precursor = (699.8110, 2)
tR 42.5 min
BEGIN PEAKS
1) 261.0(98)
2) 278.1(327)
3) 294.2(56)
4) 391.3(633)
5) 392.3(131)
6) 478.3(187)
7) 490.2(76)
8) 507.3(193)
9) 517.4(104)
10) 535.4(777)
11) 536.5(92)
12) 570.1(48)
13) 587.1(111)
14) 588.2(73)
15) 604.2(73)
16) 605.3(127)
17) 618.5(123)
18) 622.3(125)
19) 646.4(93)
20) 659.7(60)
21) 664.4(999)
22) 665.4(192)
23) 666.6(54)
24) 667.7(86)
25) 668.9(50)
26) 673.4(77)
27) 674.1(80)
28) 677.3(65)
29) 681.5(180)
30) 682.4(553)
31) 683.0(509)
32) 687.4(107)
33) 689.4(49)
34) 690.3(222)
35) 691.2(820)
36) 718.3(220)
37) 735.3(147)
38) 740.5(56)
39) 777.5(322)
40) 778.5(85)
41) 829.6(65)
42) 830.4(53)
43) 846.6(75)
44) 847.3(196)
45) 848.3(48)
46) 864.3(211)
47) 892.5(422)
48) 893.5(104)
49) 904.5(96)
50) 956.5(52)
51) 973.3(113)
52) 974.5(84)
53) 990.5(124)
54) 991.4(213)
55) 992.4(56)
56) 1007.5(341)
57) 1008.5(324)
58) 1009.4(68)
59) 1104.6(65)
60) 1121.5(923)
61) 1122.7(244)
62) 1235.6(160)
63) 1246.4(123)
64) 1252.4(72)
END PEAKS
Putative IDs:
1. YNNDDIEGSPFK (confident, 99%)
Mods: none
Precursor mass error: -1.8 ppm
Order not shown by the fragments: F11-K12
Explained peaks: [(294.2, "y2"), (391.3, "y3"), (478.3, "y4"), (535.4, "y5"), (664.4, "y6"), (777.5, "y7"), (892.5, "y8"), (1007.5, "y9"), (1121.5, "y10"), (618.5, "y11(2+)"), (278.1, "b2"), (507.3, "b4"), (622.3, "b5"), (735.3, "b6"), (864.3, "b7"), (517.4, "y5-H2O"), (646.4, "y6-H2O"), (1104.6, "y10-NH3"), (261.0, "b2-NH3"), (490.2, "b4-NH3"), (604.2, "b5-H2O"), (605.3, "b5-NH3"), (718.3, "b6-NH3"), (847.3, "b7-NH3"), (904.5, "b8-NH3"), (991.4, "b9-NH3"), (990.5, "y9-NH3 or b9-H2O"), (1235.6, "y11 or b11-NH3"), (691.2, "precursor-H2O(2+)"), (536.5, "y5 M+1"), (665.4, "y6 M+1"), (778.5, "y7 M+1"), (848.3, "b7-NH3 M+1"), (893.5, "y8 M+1"), (992.4, "b9-NH3 M+1"), (1122.7, "y10 M+1")]

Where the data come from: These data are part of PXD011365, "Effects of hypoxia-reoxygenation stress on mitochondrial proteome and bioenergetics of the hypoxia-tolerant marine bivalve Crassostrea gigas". The origin of the sample is Magallana gigas. Conditions of this sample: material: gill mitochondria. Protease used: trypsin. Fragmented using CID. Fragments were measured at unit resolution, so match them within 0.5 m/z.